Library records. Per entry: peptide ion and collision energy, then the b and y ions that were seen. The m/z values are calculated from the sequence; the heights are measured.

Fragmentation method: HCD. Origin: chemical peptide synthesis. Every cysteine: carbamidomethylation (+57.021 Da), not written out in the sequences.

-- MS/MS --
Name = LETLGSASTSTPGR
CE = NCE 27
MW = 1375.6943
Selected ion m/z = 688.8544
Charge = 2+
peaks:
175.12: 2 <y1>
232.14: 2 <y2>
243.13: 40 <b2>
329.19: 36 <y3>
344.18: 44 <b3>
430.24: 12 <y4>
457.27: 5 <b4>
460.73: 2 <y10^2>
514.29: 4 <b5>
517.27: 21 <y5>
567.79: 17 <y12^2>
601.32: 4 <b6>
618.32: 20 <y6>
632.31: 1 <y13^2>
672.36: 4 <b7>
705.35: 46 <y7>
759.39: 2 <b8>
776.39: 31 <y8>
860.44: 2 <b9>
863.42: 32 <y9>
920.44: 100 <y10>
1033.53: 20 <y11>
1134.57: 26 <y12>
1263.62: 1 <y13>

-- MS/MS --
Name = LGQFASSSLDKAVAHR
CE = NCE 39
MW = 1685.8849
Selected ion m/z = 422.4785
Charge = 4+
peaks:
156.59: 2 <y2^2>
171.11: 18 <b2>
175.12: 64 <y1>
192.11: 1 <y3^2>
299.17: 38 <b3>
312.18: 20 <y2>
341.21: 14 <y6^2>
383.21: 55 <y3>
398.72: 11 <y7^2>
446.24: 10 <b4>
455.27: 7 <y8^2>
482.28: 61 <y4>
498.78: 14 <y9^2>
517.28: 3 <b5>
542.30: 12 <y10^2>
553.32: 100 <y5>
585.81: 14 <y11^2>
621.33: 5 <y12^2>
681.42: 46 <y6>
796.44: 50 <y7>
909.53: 10 <y8>
996.56: 8 <y9>
1083.59: 4 <y10>
1170.62: 4 <y11>

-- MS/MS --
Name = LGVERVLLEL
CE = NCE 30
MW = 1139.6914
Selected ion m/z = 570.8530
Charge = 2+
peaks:
132.10: 37 <y1>
171.11: 11 <b2>
261.14: 6 <y2>
270.18: 4 <b3>
327.70: 4 <b6^2>
374.23: 8 <y3>
384.24: 16 <b7^2>
440.78: 10 <b8^2>
505.31: 13 <b9^2>
555.32: 11 <b5>
654.39: 24 <b6>
742.48: 4 <y6>
767.48: 75 <b7>
871.52: 19 <y7>
880.56: 100 <b8>
970.59: 14 <y8>
1009.60: 65 <b9>
1027.61: 30 <y9>

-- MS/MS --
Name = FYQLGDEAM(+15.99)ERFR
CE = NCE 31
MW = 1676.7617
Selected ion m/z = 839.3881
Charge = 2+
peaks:
175.12: 40 <y1>
311.14: 40 <b2>
439.20: 80 <b3>
477.73: 100 <y7^2>
478.29: 40 <y3>
724.33: 20 <b6>
954.45: 20 <y7>

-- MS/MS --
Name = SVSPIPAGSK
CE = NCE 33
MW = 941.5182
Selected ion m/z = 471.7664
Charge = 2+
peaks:
147.11: 2 <y1>
187.11: 28 <b2>
230.13: 2 <y5^2>
234.14: 1 <y2>
274.14: 6 <b3>
291.17: 6 <y3>
335.20: 9 <y7^2>
362.20: 3 <y4>
378.72: 5 <y8^2>
459.26: 100 <y5>
572.34: 11 <y6>
669.39: 22 <y7>
756.43: 36 <y8>

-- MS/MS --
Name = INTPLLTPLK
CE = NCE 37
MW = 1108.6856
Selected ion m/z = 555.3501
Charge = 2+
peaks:
147.11: 24 <y1>
228.13: 71 <b2>
260.20: 10 <y2>
329.18: 14 <b3>
357.25: 100 <y3>
391.26: 21 <y7^2>
441.79: 2 <y8^2>
458.30: 36 <y4>
539.32: 1 <b5>
571.38: 21 <y5>
684.47: 19 <y6>
781.52: 63 <y7>
882.57: 16 <y8>
996.61: 10 <y9>

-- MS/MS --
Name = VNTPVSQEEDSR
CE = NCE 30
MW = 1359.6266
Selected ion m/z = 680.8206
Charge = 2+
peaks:
175.12: 1 <y1>
214.12: 48 <b2>
262.15: 27 <y2>
315.17: 25 <b3>
377.18: 4 <y3>
412.22: 2 <b4>
506.22: 5 <y4>
511.29: 2 <b5>
523.74: 59 <y9^2>
574.26: 32 <y10^2>
635.26: 9 <y5>
763.32: 9 <y6>
850.35: 52 <y7>
949.42: 16 <y8>
1046.47: 100 <y9>
1147.52: 19 <y10>
1261.57: 1 <y11>

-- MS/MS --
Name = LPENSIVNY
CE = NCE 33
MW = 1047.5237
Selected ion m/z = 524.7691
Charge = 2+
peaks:
182.08: 100 <y1>
211.14: 6 <b2>
296.12: 36 <y2>
340.19: 7 <b3>
395.19: 2 <y3>
454.23: 16 <b4>
541.26: 83 <b5>
595.31: 3 <y5>
654.35: 46 <b6>
753.41: 17 <b7>
867.46: 14 <b8>

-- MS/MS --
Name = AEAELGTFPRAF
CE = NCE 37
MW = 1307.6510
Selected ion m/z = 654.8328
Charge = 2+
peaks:
166.09: 3 <y1>
201.09: 100 <b2>
272.12: 34 <b3>
393.22: 3 <y3>
401.17: 12 <b4>
490.28: 40 <y4>
637.35: 21 <y5>
738.39: 19 <y6>
795.41: 95 <y7>
908.50: 46 <y8>
1037.54: 14 <y9>
1108.58: 18 <y10>

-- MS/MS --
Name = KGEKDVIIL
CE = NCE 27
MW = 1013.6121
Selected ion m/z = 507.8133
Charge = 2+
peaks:
132.10: 13 <y1>
245.19: 37 <y2>
315.17: 2 <b3>
329.18: 2 <b6^2>
385.72: 35 <b7^2>
442.27: 43 <b8^2>
443.26: 4 <b4>
558.29: 3 <b5>
657.36: 17 <b6>
770.44: 100 <b7>
883.52: 21 <b8>
886.52: 4 <y8>